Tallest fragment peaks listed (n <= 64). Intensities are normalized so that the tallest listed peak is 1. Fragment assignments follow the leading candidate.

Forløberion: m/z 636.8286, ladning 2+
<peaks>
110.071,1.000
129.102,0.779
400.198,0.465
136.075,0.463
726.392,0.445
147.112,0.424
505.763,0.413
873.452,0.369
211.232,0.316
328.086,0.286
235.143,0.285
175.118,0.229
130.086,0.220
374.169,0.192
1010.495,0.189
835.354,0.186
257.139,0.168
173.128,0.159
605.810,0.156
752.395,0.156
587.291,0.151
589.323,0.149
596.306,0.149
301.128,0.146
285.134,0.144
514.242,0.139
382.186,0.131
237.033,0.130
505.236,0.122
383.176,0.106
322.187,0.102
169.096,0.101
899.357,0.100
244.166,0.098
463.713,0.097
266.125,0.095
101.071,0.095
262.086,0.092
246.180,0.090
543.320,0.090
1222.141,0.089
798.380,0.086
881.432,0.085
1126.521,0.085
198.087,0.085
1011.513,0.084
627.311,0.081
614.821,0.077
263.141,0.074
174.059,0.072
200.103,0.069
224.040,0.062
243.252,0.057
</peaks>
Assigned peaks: {"y1 +K": 147.112, "y2 +V": 246.180, "y5 +QNT": 589.323, "y6 +H": 726.392, "y7 +F": 873.452, "y8(2+) +H": 505.763, "y9(2+) +Y": 587.291, "b2 +VY": 263.141, "b3 +H": 400.198, "b7(2+)": 463.713, "b8(2+) +T": 514.242, "b9 +V": 1126.521, "y1-H2O": 129.102, "y1-NH3": 130.086, "b3-H2O": 382.186, "b8-H2O(2+)": 505.236, "a2": 235.143, "internal HF-CO": 257.139, "internal HQ": 266.125, "internal HF": 285.134, "internal YH": 301.128, "immonium Q": 101.071, "immonium H": 110.071, "immonium Y": 136.075}
Call: VYHFHQNTVK
Posterior probability: 99%
Mods: none
Formula: C59H85N17O15
Precursor error: +1.2 ppm
Matched intensity: 64%
Backbone bonds with an ion: 8 of 9
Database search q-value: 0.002
Observed mass: 1271.643 Da
Residues whose order the peaks leave open: Q6-N7

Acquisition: The proteins were cleaved with trypsin. What were the spectra measured on? Q Exactive HF.